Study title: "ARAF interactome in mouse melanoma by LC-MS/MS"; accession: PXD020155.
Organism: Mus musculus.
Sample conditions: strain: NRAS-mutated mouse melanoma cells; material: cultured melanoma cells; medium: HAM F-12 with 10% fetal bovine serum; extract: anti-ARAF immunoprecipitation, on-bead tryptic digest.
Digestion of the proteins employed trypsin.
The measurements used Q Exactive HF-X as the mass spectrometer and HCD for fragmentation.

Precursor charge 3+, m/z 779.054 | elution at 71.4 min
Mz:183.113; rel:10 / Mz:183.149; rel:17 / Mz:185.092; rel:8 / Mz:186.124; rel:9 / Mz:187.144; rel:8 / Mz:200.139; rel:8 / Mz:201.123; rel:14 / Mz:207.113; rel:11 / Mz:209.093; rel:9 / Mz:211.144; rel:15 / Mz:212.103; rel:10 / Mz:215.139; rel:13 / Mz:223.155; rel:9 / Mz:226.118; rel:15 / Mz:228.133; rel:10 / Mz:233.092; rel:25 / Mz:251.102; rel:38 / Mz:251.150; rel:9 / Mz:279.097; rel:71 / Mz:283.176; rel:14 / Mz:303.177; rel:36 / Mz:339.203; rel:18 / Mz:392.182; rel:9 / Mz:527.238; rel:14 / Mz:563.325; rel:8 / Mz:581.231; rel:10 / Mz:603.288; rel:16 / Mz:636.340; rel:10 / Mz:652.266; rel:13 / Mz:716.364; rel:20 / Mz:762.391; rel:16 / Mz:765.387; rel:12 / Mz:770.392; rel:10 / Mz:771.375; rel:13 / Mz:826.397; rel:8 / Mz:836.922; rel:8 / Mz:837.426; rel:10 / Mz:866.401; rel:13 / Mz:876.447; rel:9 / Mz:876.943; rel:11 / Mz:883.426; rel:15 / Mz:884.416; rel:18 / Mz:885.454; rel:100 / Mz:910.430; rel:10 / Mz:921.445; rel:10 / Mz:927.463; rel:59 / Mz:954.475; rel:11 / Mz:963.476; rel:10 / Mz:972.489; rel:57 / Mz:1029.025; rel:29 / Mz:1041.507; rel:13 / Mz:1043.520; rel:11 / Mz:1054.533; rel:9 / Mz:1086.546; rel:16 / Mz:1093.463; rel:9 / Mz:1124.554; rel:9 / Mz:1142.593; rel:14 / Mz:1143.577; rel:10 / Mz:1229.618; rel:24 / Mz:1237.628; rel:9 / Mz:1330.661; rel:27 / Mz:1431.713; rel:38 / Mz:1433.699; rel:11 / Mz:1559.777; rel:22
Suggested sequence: YDLSSPIQTTSTLYERGFEK
How sure: 99%
Chemical formula: C104H159N25O36 | Calculated mass: 2334.1380 Da | Backbone bonds with an ion: 12 of 19 | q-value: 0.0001 | Protein's organism: Mus musculus | Observed mass: 2334.140 Da | Residues the ladder does not order: T12-Y14, R16-K20
Matched peaks:
| m/z | ion |
|---|---|
| 885.454 | y15^2+ |
| 279.097 | b2 |
| 972.489 | y17^2+ |
| 1431.713 | y12 |
| 251.102 | a2 |
| 1029.025 | y18^2+ |
| 1330.661 | y11 |
| 1229.618 | y10 |
| 1559.777 | y13 |
| 716.364 | y12^2+ |
| 339.203 | int PIQ |
| 183.149 | int PI-28 |
| 1086.546 | y19^2+ |
| 211.144 | int PI |
| 201.123 | int LS |
| 1142.593 | y9 |
| 771.375 | y13-18^2+ |
| 215.139 | int TL |
| 765.387 | y6 |
| 876.943 | y15-17^2+ |
| 963.476 | y17-18^2+ |
| 910.430 | y7-18 |
| 636.340 | y5 |
| 183.113 | int LS-18 |
| 837.426 | y14^2+ iso1 |
| 392.182 | b3 |
| 1124.554 | y9-18 |
| 876.447 | y15-18^2+ |
| 836.922 | y14^2+ |
| 185.092 | int SP |
| 187.144 | int TL-28 |